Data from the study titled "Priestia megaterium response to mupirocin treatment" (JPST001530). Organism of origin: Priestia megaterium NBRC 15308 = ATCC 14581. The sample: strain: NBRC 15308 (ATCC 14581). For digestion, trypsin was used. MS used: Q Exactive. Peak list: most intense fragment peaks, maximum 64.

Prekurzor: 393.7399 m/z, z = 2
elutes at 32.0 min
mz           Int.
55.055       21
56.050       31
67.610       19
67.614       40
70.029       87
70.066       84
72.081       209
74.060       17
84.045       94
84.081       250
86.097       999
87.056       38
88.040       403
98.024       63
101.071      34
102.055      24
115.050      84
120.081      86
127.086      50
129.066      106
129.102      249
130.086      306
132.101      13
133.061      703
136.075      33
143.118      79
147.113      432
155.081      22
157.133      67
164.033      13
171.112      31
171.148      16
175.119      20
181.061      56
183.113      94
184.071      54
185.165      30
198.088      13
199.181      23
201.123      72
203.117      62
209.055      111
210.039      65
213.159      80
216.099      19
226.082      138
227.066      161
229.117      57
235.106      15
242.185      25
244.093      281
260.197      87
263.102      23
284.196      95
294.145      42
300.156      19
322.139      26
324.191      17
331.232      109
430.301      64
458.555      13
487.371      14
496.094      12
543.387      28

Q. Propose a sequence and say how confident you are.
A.
* DQLVAIK (98%)

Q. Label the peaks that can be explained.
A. 86.097 [imm. L/I], 147.113 [y(1)], 88.040 [a(1)], 130.086 [y(1)-NH3], 244.093 [b(2)], 84.081 [imm. K-NH3], 129.102 [y(1)-H2O], 72.081 [imm. V], 227.066 [b(2)-NH3], 226.082 [b(2)-H2O], 331.232 [y(3)], 284.196 [internal LVA], 84.045 [imm. Q-NH3], 260.197 [y(2)], 213.159 [internal LV], 143.118 [internal VA-CO], 430.301 [y(4)], 101.071 [imm. Q], 171.112 [internal VA], 185.165 [internal LV-CO], 543.387 [y(5)], 242.185 [y(2)-H2O], 216.099 [a(2)]

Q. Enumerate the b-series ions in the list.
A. b2.

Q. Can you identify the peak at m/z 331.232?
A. What appears at m/z 331.232 is y(3), namely the last 3 residues (AIK), charge 1+.